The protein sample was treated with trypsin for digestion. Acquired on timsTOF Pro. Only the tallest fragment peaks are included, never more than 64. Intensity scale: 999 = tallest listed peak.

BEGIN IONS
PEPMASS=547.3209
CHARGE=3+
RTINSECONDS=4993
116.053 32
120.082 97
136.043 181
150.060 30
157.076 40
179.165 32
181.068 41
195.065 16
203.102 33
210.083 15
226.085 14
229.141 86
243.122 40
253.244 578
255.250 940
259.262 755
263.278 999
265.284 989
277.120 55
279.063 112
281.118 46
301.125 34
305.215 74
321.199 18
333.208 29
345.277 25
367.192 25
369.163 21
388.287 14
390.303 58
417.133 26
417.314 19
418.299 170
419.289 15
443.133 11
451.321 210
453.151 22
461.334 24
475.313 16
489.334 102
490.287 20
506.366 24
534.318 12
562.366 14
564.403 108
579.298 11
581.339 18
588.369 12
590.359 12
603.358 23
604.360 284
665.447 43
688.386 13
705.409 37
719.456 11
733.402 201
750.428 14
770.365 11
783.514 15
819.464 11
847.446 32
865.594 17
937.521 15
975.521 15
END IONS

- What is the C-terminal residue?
  K (lysine).

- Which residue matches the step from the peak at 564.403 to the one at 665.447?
  The spacing comes out at 101.044. That corresponds to threonine (T), residue mass 101.048.

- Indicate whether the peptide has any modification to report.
  Yes, as follows: a TMTpro tag on the N-terminus and a TMTpro tag on K9.

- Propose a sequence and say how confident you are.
  [+304.2071]-LADENQTLK[+304.2071]
ID confidence: 99%
Other contenders: nothing close

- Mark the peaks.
  - 305.215: whole tag
- 390.303: a(1)
- 418.299: b(1)
- 451.321: y(1)
- 461.334: a(2)
- 489.334: b(2)
- 564.403: y(2)
- 604.360: b(3)
- 665.447: y(3)
- 705.409: a(4)
- 733.402: b(4)
- 847.446: b(5)

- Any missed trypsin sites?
  There are none.